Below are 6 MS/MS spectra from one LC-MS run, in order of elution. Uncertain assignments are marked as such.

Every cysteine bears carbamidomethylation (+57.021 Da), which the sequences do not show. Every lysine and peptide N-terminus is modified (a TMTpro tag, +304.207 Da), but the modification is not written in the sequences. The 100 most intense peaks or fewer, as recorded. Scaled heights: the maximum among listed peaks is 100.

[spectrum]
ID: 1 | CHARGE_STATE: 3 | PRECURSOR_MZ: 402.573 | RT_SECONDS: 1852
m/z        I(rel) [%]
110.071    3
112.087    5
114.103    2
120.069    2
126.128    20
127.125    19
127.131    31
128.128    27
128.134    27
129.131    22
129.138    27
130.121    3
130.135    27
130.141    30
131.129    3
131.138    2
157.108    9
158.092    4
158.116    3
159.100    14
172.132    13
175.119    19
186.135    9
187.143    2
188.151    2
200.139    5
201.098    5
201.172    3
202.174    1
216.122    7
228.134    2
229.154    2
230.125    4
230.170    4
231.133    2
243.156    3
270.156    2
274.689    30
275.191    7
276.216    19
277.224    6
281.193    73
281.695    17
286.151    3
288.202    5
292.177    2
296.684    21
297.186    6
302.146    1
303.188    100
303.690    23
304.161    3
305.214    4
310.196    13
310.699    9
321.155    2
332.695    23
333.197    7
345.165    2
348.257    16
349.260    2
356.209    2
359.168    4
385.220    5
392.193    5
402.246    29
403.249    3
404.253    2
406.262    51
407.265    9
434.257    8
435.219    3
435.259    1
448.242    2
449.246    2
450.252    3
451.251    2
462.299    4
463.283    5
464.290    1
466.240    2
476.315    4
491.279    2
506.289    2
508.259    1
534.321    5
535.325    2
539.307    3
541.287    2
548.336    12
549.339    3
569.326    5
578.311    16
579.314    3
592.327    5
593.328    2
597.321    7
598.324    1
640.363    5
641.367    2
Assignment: no peptide assigned

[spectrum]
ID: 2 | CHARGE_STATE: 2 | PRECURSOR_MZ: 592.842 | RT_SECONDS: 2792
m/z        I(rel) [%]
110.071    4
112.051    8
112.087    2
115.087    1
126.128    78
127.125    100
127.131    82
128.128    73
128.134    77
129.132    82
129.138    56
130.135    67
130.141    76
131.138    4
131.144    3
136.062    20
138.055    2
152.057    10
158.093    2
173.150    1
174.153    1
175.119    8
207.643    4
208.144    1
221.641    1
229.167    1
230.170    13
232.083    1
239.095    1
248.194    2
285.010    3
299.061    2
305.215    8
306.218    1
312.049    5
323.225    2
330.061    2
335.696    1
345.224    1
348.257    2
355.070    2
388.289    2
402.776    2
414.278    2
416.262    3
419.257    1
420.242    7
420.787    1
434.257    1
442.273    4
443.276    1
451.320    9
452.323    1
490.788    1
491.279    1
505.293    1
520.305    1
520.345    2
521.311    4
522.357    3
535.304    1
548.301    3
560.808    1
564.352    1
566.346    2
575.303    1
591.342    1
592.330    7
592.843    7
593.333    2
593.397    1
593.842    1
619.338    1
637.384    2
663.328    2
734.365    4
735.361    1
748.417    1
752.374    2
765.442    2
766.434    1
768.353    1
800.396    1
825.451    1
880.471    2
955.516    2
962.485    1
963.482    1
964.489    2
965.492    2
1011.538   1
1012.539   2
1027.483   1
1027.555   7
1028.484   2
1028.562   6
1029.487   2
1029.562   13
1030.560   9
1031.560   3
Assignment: none found

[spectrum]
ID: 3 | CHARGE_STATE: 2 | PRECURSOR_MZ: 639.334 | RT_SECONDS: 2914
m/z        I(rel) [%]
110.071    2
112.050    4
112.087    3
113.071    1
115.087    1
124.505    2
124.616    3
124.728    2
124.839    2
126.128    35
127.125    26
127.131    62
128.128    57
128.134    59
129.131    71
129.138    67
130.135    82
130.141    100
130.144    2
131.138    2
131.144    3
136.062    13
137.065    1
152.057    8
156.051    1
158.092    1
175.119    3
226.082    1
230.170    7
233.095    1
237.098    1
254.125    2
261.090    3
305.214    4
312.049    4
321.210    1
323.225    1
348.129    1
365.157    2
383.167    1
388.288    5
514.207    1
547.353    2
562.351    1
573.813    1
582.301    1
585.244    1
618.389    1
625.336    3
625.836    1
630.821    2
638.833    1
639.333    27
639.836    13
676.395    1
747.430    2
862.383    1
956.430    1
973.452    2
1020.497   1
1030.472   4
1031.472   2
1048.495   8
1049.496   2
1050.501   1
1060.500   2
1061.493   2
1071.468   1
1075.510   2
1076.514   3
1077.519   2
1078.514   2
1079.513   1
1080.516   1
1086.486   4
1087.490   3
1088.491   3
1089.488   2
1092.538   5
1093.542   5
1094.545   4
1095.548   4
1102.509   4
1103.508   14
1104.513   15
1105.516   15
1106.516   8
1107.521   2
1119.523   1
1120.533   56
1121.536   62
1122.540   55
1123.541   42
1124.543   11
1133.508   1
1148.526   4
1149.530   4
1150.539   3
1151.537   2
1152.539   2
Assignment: unassigned

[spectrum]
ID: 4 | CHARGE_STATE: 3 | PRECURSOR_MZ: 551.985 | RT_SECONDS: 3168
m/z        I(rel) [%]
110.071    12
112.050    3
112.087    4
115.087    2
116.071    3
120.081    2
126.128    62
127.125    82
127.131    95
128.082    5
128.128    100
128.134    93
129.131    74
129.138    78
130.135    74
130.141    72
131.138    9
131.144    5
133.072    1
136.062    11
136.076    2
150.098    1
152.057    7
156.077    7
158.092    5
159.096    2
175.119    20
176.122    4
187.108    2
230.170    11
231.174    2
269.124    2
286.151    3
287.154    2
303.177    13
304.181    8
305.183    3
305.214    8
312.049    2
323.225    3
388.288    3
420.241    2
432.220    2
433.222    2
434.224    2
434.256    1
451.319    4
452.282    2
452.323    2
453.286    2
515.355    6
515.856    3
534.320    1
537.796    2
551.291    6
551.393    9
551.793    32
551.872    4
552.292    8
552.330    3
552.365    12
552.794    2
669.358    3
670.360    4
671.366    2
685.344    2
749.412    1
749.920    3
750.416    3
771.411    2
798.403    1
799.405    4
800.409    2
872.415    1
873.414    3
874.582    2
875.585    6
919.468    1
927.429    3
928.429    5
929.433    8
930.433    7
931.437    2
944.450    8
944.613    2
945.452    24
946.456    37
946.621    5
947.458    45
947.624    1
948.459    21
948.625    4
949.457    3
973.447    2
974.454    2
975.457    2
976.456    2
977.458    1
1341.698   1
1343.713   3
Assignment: not identified

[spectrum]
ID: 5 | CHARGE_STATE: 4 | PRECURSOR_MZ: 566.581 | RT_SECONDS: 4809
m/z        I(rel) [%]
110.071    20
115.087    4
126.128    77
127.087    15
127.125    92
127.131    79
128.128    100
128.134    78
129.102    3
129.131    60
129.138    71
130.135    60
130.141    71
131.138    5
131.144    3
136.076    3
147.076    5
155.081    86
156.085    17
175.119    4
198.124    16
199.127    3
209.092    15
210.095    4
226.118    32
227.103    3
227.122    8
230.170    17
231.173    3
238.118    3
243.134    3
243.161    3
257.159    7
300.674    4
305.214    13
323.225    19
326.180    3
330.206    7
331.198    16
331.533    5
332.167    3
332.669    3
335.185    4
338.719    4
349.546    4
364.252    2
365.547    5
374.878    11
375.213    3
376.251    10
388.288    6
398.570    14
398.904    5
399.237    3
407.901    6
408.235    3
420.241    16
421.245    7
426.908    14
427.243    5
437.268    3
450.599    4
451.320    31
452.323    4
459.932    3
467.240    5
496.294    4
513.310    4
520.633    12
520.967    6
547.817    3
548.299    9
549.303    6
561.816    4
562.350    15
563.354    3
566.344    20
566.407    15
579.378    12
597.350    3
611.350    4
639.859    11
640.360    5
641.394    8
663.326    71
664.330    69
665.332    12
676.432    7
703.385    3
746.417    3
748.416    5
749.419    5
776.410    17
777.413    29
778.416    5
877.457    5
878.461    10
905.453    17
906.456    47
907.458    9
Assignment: no confident match

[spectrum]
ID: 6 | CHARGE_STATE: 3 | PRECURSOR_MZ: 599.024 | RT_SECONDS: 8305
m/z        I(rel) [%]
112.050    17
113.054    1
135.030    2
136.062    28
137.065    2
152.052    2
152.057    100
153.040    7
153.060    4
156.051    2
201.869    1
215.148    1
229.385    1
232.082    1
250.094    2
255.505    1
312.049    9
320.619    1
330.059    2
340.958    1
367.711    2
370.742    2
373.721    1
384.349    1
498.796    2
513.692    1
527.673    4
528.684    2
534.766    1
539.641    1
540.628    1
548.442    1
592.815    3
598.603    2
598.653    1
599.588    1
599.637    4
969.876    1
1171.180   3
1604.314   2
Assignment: no reliable match

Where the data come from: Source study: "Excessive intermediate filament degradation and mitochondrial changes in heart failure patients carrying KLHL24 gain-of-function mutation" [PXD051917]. Sampled organism(s): Homo sapiens. The study asks how a gain-of-function mutation in the ubiquitin ligase adaptor KLHL24 causes heart failure. It compares patient-derived induced pluripotent stem cell cardiomyocytes carrying the mutation with gene-repaired isogenic controls by TMT proteomics, and patient left ventricle tissue with control tissue by label-free proteomics. The digest was prepared with trypsin. Spectra were recorded on Orbitrap Exploris 480 using HCD fragmentation.